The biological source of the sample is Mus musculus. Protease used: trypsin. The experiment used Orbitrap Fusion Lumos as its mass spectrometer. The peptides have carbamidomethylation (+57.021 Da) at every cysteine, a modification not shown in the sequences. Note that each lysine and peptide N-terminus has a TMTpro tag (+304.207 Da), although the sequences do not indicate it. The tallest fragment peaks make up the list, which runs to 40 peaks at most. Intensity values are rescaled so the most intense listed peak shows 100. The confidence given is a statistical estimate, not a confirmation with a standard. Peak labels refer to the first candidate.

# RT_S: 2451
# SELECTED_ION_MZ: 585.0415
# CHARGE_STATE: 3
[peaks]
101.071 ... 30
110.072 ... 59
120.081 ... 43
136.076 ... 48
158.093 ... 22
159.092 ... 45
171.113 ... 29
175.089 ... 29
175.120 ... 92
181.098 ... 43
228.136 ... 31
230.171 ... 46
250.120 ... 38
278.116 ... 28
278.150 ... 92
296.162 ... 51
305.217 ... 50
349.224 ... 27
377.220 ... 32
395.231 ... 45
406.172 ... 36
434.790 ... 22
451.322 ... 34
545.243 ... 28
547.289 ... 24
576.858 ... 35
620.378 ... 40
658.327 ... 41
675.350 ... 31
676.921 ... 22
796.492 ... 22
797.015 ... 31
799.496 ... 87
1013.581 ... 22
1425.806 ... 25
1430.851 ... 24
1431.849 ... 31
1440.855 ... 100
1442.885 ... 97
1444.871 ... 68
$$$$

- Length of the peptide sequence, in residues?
  Peptide length = 10 residues.

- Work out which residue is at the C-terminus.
  Arginine, R.

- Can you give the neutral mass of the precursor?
  Mass (neutral) 1752.103 Da, computed as (m/z − 1.00728) × 3.

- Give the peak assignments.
  175.120 (y1 +R), 434.790 (b2++ +KM), 576.858 (b5++ +GIN), 620.378 (b6++ +S), 676.921 (b7++ +I), 158.093 (y1-NH3), 349.224 (y6-H2O++), 305.217 (tag ion)

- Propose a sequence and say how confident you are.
  KMGINSILLR
Match confidence: high